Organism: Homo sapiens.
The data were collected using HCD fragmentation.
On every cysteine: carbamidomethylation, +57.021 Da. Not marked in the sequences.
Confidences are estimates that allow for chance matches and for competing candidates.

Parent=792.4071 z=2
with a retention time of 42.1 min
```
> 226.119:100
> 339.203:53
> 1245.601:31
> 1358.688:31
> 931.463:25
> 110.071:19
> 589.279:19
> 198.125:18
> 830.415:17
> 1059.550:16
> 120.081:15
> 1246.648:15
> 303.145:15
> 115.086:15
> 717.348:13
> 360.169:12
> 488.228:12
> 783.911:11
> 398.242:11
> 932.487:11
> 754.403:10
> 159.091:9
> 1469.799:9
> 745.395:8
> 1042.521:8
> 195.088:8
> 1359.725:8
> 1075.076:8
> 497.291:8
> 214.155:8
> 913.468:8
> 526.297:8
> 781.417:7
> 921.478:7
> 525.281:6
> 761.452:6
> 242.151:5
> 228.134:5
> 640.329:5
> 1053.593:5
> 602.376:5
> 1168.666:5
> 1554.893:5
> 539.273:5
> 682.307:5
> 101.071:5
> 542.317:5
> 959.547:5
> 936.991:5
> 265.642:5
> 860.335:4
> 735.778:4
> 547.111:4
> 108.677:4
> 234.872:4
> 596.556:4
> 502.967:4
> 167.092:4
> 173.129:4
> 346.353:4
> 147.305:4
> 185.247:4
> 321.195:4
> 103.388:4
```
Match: PQLWQTIQTQGHF [high]
Molecular formula: C73H106N20O20
Precursor error: +6.6 ppm
Matched intensity: 62%
Backbone bonds with an ion: 9 of 12
From protein: Thyroglobulin (TG, P01266)
Organism: Homo sapiens
Order not shown by the fragments: P1-Q2, I7-Q8, H12-F13
What each peak is:
```
> 226.119:100 [b(2)]
> 339.203:53 [b(3)]
> 1245.601:31 [y(10)]
> 1358.688:31 [y(11)]
> 931.463:25 [y(8)]
> 110.071:19 [Imm-H]
> 589.279:19 [y(5)]
> 198.125:18 [a(2)]
> 830.415:17 [y(7)]
> 1059.550:16 [?]
> 120.081:15 [Imm-F]
> 1246.648:15 [?]
> 303.145:15 [y(2)]
> 115.086:15 [?]
> 717.348:13 [?]
> 360.169:12 [y(3)]
> 488.228:12 [y(4)]
> 783.911:11 [?]
> 398.242:11 [?]
> 932.487:11 [?]
> 754.403:10 [b(6)]
> 159.091:9 [Imm-W]
> 1469.799:9 [?]
> 745.395:8 [?]
> 1042.521:8 [?]
> 195.088:8 [int(GH)]
> 1359.725:8 [?]
> 1075.076:8 [?]
> 497.291:8 [a(4)]
> 214.155:8 [int(QL-CO)]
> 913.468:8 [y(8)-H2O]
> 526.297:8 [?]
> 781.417:7 [?]
> 921.478:7 [?]
> 525.281:6 [b(4)]
> 761.452:6 [?]
> 242.151:5 [int(QL)]
> 228.134:5 [?]
> 640.329:5 [?]
> 1053.593:5 [?]
> 602.376:5 [?]
> 1168.666:5 [?]
> 1554.893:5 [?]
> 539.273:5 [?]
> 682.307:5 [?]
> 101.071:5 [Imm-Q]
> 542.317:5 [?]
> 959.547:5 [?]
> 936.991:5 [?]
> 265.642:5 [?]
> 860.335:4 [?]
> 735.778:4 [?]
> 547.111:4 [?]
> 108.677:4 [?]
> 234.872:4 [?]
> 596.556:4 [?]
> 502.967:4 [?]
> 167.092:4 [int(GH-CO)]
> 173.129:4 [?]
> 346.353:4 [?]
> 147.305:4 [?]
> 185.247:4 [?]
> 321.195:4 [b(3)-H2O]
> 103.388:4 [?]
```